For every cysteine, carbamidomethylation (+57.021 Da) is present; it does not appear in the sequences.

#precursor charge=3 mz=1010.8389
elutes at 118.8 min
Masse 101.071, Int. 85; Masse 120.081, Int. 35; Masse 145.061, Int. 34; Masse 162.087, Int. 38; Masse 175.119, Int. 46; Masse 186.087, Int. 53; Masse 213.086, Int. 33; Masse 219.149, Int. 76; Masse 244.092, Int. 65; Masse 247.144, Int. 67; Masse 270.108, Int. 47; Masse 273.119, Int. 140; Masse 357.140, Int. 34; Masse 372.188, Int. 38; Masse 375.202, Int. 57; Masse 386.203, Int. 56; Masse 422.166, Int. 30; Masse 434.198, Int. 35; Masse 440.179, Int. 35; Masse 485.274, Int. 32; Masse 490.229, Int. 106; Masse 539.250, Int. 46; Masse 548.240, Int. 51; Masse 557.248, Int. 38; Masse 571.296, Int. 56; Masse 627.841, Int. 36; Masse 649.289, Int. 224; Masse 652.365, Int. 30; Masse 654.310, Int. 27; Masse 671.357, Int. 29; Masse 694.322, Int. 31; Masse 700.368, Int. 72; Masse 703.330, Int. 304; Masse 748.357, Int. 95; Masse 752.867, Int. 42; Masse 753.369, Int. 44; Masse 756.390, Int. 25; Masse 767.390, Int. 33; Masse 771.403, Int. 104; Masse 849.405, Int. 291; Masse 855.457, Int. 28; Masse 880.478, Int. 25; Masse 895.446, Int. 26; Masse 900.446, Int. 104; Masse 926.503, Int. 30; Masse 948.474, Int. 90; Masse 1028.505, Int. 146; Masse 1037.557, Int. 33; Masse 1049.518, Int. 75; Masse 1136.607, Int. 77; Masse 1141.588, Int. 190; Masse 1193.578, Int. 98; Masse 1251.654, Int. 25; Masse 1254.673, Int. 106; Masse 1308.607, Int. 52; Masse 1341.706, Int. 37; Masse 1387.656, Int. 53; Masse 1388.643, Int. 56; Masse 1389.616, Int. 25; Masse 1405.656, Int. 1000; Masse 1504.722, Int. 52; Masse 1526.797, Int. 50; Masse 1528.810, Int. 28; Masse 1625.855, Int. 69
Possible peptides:
1. FVQDPLAEQILSGQVPDGSTVTVTNGSDR (99%)
Mods: none
Elemental formula: C129H208N36O48
Calculated monoisotopic mass: 3029.4942 Da
Precursor error: +0.2 ppm
Matched intensity: 85%
Cleavages seen: 22 of 28
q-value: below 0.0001
Order not shown by the fragments: F1-V2, P5-L6, G13-Q14, G18-S19, G26-D28
Peaks accounted for: y1 at 175.119; y4 at 434.198; y5 at 548.240; y6 at 649.289; y7 at 748.357; y8 at 849.405; y9 at 948.474; y10 at 1049.518; y12 at 1193.578; y13 at 1308.607; y14 at 1405.656; y14^2 at 703.330; y15 at 1504.722; y15^2 at 752.867; b2 at 247.144; b3 at 375.202; b4 at 490.229; b6 at 700.368; b7 at 771.403; b8 at 900.446; b9 at 1028.505; b10 at 1141.588; b11 at 1254.673; b12 at 1341.706; b14 at 1526.797; b15 at 1625.855; y2-NH3 at 273.119; y14-H2O at 1387.656; y14-H2O^2 at 694.322; a2 at 219.149; internal SG at 145.061; internal GQ at 186.087; internal DP at 213.086; internal QD at 244.092; internal PDG at 270.108; internal PDGS at 357.140; internal SGQV at 372.188; internal LSGQ at 386.203; internal PLAEQI at 652.365; Imm-Q at 101.071; Imm-F at 120.081; y15^2+i at 753.369

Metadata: Proteins were subjected to digestion with trypsin. The fragmentation method was HCD, and the measurements were made on Orbitrap Exploris 480.